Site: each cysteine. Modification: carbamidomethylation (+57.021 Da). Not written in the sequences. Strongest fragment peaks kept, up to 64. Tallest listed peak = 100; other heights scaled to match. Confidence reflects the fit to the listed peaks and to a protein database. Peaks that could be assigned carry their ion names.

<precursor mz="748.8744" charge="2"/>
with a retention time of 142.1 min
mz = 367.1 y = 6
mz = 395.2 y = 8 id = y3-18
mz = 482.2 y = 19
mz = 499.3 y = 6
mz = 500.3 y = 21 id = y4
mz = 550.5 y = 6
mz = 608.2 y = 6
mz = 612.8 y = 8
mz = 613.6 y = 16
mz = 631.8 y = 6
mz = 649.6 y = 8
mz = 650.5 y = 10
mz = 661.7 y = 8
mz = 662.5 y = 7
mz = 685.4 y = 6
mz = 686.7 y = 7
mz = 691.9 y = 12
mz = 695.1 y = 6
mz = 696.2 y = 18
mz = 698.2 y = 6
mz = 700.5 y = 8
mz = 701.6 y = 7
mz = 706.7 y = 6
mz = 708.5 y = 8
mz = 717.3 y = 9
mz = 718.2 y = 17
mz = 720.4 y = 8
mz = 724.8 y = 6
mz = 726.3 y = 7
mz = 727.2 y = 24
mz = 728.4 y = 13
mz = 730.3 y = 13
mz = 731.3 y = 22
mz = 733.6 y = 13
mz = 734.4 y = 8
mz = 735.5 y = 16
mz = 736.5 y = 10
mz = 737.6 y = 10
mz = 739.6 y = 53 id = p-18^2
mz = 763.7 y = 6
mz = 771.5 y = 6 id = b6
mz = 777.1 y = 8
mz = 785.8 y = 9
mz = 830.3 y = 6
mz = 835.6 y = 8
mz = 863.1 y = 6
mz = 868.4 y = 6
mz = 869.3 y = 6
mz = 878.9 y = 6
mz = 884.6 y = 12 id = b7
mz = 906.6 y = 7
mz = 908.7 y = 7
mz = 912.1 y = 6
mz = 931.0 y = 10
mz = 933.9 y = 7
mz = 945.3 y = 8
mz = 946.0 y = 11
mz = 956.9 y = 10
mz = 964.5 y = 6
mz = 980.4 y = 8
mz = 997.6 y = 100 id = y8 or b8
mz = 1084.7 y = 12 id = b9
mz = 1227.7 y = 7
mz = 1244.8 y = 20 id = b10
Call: [Carbamyl]-LITEDRIISCFS
Chance of being right: 70%
Runners-up: none close

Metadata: This sample is of Bacillus subtilis subsp. subtilis str. 168 origin. Sample conditions: strain: 168 trp+; material: cells; extract: Lys-C digest; method: LTQ Orbitrap Elite, CID. Fragmentation was done with CID. MS2 resolution: low (0.5 m/z tolerance).